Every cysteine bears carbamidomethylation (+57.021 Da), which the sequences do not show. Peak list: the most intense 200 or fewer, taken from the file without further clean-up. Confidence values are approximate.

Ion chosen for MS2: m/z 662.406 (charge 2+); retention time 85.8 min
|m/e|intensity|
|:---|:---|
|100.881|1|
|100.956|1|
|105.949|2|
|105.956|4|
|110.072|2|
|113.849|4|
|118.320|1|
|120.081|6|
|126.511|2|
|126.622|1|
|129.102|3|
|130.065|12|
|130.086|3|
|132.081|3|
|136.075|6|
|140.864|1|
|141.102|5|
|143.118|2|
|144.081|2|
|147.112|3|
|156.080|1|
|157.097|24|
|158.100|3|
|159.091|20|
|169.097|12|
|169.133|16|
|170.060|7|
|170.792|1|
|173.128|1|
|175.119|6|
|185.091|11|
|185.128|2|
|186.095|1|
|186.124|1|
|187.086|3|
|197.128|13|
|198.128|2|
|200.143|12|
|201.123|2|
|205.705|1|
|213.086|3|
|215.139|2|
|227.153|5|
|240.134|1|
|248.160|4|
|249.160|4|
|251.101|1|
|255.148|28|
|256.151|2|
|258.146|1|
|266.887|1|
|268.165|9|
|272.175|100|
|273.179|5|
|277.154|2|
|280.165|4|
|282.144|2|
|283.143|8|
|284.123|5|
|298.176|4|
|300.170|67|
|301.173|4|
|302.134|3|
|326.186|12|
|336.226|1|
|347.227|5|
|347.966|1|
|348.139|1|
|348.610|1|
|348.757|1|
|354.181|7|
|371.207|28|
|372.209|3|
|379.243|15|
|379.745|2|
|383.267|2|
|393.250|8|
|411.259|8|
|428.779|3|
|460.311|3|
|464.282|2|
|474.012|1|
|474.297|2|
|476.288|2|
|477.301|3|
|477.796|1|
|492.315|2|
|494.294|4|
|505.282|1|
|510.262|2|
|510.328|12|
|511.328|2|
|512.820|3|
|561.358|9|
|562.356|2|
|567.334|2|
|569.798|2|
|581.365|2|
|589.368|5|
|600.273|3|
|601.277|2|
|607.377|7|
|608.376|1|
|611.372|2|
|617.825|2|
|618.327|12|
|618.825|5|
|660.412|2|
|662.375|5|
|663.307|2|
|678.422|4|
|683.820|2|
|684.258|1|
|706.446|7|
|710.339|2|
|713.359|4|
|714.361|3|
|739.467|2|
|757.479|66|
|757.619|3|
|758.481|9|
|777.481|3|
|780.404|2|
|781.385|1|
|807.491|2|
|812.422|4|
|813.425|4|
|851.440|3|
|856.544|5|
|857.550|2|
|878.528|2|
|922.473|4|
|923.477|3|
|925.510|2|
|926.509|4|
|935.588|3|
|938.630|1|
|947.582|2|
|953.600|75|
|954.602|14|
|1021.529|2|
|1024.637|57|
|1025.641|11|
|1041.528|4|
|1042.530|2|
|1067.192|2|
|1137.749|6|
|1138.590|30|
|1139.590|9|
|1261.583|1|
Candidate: WLAPVPVTIVTK [firm, 99%]
Molecular formula: C65H106N14O15
Monoisotopic mass: 1322.7962 Da
Explained intensity: 62%
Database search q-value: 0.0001
Source protein: 3'-5' exonuclease domain-containing protein (AXG93_1860s1420, A0A176VG23)
Location: 129-140
Order not fixed by the main ion series: W1-L2, P6-V7
Marked peaks: 129.10 y1-H2O | 130.09 y1-NH3 | 141.10 internal AP-CO | 147.11 y1 | 159.09 imm(W) | 169.10 internal AP | 169.13 internal PV-CO | 173.13 internal VT-CO | 185.13 internal LA | 197.13 internal PV | 201.12 internal VT | 215.14 internal TI | 248.16 y2 | 268.17 internal APV | 272.18 a2 | 273.18 a2 isotope | 280.17 internal PVT-H2O | 298.18 internal PVT | 300.17 b2 | 301.17 b2 isotope | 347.23 y3 | 371.21 b3 | 372.21 b3 isotope | 379.24 y7++ | 379.75 y7++ isotope | 393.25 internal PVPV | 411.26 internal PVTI | 428.78 y8++ | 460.31 y4 | 477.30 y9++ | 494.29 internal PVPVT | 510.33 internal PVTIV | 511.33 internal PVTIV isotope | 512.82 y10++ | 561.36 y5 | 562.36 y5 isotope | 607.38 internal PVPVTI | 608.38 internal PVPVTI isotope | 611.37 internal PVTIVT | 739.47 y7-H2O | 757.48 y7 | 758.48 y7 isotope | 856.54 y8 | 857.55 y8 isotope | 935.59 y9-H2O | 953.60 y9 | 954.60 y9 isotope | 1024.64 y10 | 1025.64 y10 isotope
Probably mixed in: SPPDIVLYFDR (2+), giving 175.12 y1 | 185.09 b2 | 282.14 b3 | 600.27 y4 | 713.36 y5 | 812.42 y6 | 925.51 y7

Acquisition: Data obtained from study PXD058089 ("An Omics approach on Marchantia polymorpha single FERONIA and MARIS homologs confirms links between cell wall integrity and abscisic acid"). The sample was taken from Marchantia polymorpha. Sample conditions: run type: fraction series; material: thallus with rhizoids; pooled conditions: Tak-1, Tak-2, Mpfer-1, Mpmri-1; extract: strong cation exchange fractionation; fraction: SCX fraction 7. Proteolysis was carried out with trypsin. Instrument: Q Exactive Plus; fragmentation: HCD.